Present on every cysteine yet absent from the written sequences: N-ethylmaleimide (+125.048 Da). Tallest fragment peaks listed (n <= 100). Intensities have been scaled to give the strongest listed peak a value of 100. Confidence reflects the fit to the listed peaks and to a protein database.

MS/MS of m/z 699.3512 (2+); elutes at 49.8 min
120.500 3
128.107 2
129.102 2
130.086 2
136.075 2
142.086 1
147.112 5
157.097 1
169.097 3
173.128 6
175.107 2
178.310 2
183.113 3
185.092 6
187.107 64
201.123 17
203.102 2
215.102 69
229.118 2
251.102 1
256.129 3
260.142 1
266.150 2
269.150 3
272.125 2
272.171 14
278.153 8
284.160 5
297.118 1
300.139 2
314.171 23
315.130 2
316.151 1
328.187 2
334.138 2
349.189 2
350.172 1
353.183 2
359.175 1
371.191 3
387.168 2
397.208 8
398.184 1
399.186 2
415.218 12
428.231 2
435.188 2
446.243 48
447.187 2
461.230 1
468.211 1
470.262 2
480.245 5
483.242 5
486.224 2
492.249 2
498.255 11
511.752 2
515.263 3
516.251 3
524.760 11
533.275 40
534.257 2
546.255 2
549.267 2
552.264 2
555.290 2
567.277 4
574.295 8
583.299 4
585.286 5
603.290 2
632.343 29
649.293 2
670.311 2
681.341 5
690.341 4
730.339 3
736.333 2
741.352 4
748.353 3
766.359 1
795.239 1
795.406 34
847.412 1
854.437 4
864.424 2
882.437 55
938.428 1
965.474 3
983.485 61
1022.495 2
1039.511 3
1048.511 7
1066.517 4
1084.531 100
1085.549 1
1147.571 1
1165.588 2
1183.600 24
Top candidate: DVVTTSYVSPAMK, 99%
Chemical formula: C61H100N14O21S; Calculated mass: 1396.6908 Da; Precursor mass error: -2.1 ppm; Precursor neutral mass: 1396.688 Da; Order not fixed by the main ion series: D1-V2
Peak assignments: 129.102 y1-H2O, 130.086 y1-NH3, 136.075 Y immonium, 147.112 y1, 157.097 internal SP-CO, 169.097 internal PA, 173.128 internal VT-CO, 175.107 internal TT-CO, 183.113 internal VT-H2O, 185.092 internal SP, 187.107 a2, 201.123 internal VT, 203.102 internal TT, 215.102 b2, 251.102 internal SY, 256.129 internal SPA, 260.142 y2-H2O, 266.150 internal VSP-H2O, 278.153 y2, 284.160 internal VSP, 300.139 internal PAM, 314.171 b3, 349.189 y3, 350.172 internal SYV, 387.168 internal SPAM, 397.208 b4-H2O, 415.218 b4, 428.231 y4-H2O, 446.243 y4, 483.242 y9-H2O 2+, 492.249 y9 2+, 498.255 b5-H2O, 515.263 y5-H2O, 516.251 y5-NH3, 533.275 y5, 534.257 y10-NH3 2+, 583.299 y11-H2O 2+, 585.286 b6-H2O, 632.343 y6, 690.341 p-H2O 2+, 748.353 b7-H2O, 766.359 b7, 795.406 y7, 847.412 b8-H2O, 864.424 y8-H2O, 882.437 y8, 965.474 y9-H2O, 983.485 y9, 1066.517 y10-H2O, 1084.531 y10, 1165.588 y11-H2O, 1183.600 y11

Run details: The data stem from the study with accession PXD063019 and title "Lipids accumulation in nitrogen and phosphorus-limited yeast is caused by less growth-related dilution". Species listed for the study: Yarrowia lipolytica and Rhodotorula toruloides. Sample details: strain: IFO0880; material: cells; method: label-free data-dependent acquisition, Orbitrap Fusion Lumos. Proteins were subjected to digestion with trypsin. The peptide ions were fragmented by HCD.